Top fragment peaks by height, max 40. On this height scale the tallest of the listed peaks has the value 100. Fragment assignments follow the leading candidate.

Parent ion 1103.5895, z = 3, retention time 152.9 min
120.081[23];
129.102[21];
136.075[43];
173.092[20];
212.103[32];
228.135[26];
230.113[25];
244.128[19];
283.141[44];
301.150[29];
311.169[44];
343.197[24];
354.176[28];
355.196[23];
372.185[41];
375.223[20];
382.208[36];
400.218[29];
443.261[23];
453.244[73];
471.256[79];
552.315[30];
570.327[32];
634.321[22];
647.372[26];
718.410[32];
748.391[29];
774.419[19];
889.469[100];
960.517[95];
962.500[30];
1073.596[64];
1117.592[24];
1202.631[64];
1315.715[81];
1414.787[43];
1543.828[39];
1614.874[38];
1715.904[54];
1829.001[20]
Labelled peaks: 375.223 -> y3; 647.372 -> y5; 718.410 -> y6; 889.469 -> y8; 960.517 -> y9; 1073.596 -> y10; 1202.631 -> y11; 1315.715 -> y12; 1414.787 -> y13; 1543.828 -> y14; 1614.874 -> y15; 1715.904 -> y16; 1829.001 -> y17; 1117.592 -> y20^2; 228.135 -> b3; 400.218 -> b5; 471.256 -> b6; 570.327 -> b7; 962.500 -> b11; 311.169 -> b4-H2O; 382.208 -> b5-H2O; 453.244 -> b6-H2O; 552.315 -> b7-H2O; 129.102 -> a2; 443.261 -> a6; 173.092 -> AT internal; 212.103 -> GAT-H2O internal; 230.113 -> GAT internal; 244.128 -> ATA internal; 301.150 -> K[+57.0215]D internal; 343.197 -> TAAV internal; 136.075 -> Imm-Y
Likeliest peptide: VGATAAVYSAAILEYLTAEVLELAGNASK[+57.0215]DLK (prob. 70%)

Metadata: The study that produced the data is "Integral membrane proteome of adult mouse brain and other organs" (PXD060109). In terms of species, the sample is from Mus musculus. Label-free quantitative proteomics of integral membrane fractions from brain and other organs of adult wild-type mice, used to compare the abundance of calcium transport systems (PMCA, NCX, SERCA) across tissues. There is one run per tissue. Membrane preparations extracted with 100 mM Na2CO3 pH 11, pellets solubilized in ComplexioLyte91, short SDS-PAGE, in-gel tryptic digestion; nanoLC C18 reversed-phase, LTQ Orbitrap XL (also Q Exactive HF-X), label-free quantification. The sample: genotype: wild type; material: bladder; extract: integral membrane fraction (carbonate-extracted); time: adult. Digest: trypsin.